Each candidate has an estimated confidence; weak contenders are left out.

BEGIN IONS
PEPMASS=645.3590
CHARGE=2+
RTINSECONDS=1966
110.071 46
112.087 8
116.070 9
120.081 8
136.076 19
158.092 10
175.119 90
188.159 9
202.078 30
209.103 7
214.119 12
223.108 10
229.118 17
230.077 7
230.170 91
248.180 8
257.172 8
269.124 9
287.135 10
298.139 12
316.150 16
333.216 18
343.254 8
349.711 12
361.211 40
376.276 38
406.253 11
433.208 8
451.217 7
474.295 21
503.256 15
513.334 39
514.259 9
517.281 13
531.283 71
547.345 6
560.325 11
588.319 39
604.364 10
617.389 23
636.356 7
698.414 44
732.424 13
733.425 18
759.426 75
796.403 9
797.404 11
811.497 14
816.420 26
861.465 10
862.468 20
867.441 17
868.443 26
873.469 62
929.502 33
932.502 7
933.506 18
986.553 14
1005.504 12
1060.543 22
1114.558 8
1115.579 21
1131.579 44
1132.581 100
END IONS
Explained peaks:
  175.119 y1 +R
  531.283 y4 +NIE
  816.420 y7 +GLD
  929.502 y8 +L
  361.211 b1 +(+229.16)-M
  474.295 b2 +L
  759.426 b5 +GLD
  873.469 b6 +N
  986.553 b7 +I
  158.092 y1-17
  287.135 y2-17
  514.259 y4-17
  333.216 a1
  636.356 precursor-18^2+
  112.087 immonium R-17
  230.170 tag ion
Candidates, best first: {"(+229.16)-MLGLDNIER": "99%"}
PTMs: a TMT 6/10/11-plex tag on the N-terminus | Molecular formula: C52[13C]4H97N14[15N]O17S | Theoretical neutral mass: 1288.7012 Da | Mass error: +1.7 ppm | Intensity explained: 40% | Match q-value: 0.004 | Order taken from the database: G3-D5

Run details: Derived from Chryseobacterium sp. P567. Sample details: strain: WX1; material: cells; time: 24 h; medium: doxycycline degradation medium. enzyme=trypsin. Spectra were recorded on Orbitrap Exploris 480 using HCD fragmentation.